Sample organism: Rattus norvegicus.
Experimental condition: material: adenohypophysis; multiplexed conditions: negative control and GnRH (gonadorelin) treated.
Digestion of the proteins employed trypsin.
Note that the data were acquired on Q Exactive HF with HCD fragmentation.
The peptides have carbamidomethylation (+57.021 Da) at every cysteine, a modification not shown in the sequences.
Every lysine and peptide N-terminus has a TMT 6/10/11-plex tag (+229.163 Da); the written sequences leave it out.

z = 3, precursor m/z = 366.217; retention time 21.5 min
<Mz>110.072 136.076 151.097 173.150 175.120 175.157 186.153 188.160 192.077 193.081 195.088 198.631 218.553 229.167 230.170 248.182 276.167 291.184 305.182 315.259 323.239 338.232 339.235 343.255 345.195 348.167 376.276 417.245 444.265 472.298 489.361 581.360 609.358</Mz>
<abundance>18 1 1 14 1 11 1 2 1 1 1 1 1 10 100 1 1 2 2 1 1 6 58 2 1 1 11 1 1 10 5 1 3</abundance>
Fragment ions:
mz,ion
110.072,immonium H
175.120,y1+
230.170,cleaved tag
417.245,y3+
444.265,b2+
What it could be:
* VDVHELR (0.90)
PTMs: only the fixed ones
Chemical formula: C45[13C]4H82N13[15N]O14
Calculated monoisotopic mass: 1095.6239 Da
Intensity explained: 45%
Bonds covered: 3 of 6
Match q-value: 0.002
Observed mass: 1095.629 Da